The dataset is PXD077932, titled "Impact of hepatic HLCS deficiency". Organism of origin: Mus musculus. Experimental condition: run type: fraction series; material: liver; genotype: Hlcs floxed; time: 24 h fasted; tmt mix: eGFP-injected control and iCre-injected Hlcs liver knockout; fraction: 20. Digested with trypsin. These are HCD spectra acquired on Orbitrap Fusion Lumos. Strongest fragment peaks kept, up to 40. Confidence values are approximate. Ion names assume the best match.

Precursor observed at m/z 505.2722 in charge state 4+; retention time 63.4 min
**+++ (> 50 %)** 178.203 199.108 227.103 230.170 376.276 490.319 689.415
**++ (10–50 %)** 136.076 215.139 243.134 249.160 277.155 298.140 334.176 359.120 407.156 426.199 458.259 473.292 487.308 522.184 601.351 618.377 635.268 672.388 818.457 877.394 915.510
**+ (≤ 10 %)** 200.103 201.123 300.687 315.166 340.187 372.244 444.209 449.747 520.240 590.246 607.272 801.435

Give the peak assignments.
376.276 → y_1
490.319 → y_2
618.377 → y_3
689.415 → y_4
818.457 → y_5
915.510 → y_6
458.259 → y_6^2+
277.155 → b_2
334.176 → b_3
520.240 → b_5
635.268 → b_6
877.394 → b_8
473.292 → y_2-NH3
601.351 → y_3-NH3
672.388 → y_4-NH3
801.435 → y_5-NH3
449.747 → y_6-NH3^2+
249.160 → a_2
607.272 → a_6
199.108 → internal PE-CO
200.103 → internal AQ
215.139 → internal IE-CO
227.103 → internal PE
243.134 → internal IE
298.140 → internal PEA
340.187 → internal LPE
359.120 → internal GADD
407.156 → internal YGAD
426.199 → internal PEAQ
136.076 → Imm-Y
230.170 → tag ion

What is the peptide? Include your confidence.
IYGADDIELLPEAQNK[TMT6plex], very high, 99%

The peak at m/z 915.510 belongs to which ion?
You are looking at y_6 at m/z 915.510, which corresponds to the last 6 residues (PEAQNK), charge 1+.

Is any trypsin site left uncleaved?
None.

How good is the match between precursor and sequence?
Error +1.3 ppm vs. calculated m/z 505.2715.

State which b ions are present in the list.
b2, b3, b5, b6 and b8.